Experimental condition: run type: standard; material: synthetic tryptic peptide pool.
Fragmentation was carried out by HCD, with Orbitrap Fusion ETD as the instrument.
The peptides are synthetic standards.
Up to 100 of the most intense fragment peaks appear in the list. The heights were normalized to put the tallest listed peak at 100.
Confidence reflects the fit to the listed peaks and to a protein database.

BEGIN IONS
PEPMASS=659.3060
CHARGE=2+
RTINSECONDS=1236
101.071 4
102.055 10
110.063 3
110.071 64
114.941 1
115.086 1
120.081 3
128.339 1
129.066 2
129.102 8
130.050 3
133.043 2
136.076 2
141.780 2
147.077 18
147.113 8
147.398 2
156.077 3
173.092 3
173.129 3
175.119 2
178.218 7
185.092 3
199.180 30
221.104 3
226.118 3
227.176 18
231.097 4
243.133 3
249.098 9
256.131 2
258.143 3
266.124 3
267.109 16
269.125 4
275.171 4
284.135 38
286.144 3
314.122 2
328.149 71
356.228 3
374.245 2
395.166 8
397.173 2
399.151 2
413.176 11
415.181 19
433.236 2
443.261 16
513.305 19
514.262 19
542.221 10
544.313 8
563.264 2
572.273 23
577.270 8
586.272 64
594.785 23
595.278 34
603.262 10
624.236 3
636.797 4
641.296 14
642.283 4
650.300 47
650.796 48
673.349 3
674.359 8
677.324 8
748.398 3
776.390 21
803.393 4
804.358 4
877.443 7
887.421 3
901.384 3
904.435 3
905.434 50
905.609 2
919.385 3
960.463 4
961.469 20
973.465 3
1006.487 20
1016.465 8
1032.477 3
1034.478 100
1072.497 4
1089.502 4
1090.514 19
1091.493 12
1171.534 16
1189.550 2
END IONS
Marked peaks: {"y1 +Q": 147.077, "y2 +H": 284.135, "y3 +E": 413.176, "y4 +E": 542.221, "y5 +V": 641.296, "y6 +Y": 804.358, "y7 +D": 919.385, "y8 +L": 1032.477, "y9²⁺ +R": 594.785, "b4": 514.262, "b5 +Y": 677.324, "b6 +V": 776.390, "b7 +E": 905.434, "b8 +E": 1034.478, "b9 +H": 1171.534, "b9²⁺": 586.272, "y1-H2O": 129.066, "y1-NH3": 130.050, "y2-H2O": 266.124, "y2-NH3": 267.109, "y3-H2O": 395.166, "b2-NH3": 269.125, "b7-H2O": 887.421, "b8-H2O": 1016.465, "b9-H2O²⁺": 577.270, "a1": 102.055, "a6": 748.398, "a7": 877.443, "a8": 1006.487, "prec-H2O²⁺": 650.300, "prec-NH3²⁺": 650.796, "Q immonium": 101.071, "H immonium": 110.071, "Y immonium": 136.076, "y9²⁺+i": 595.278}
Top candidate: ERLDYVEEHQ
Certainty: 0.99
Other candidates: none close
PTMs: none; Explained intensity: 62%; Cleavages seen: 9 of 9; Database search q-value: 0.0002; Observed mass: 1316.597 Da; Order not shown by the fragments: none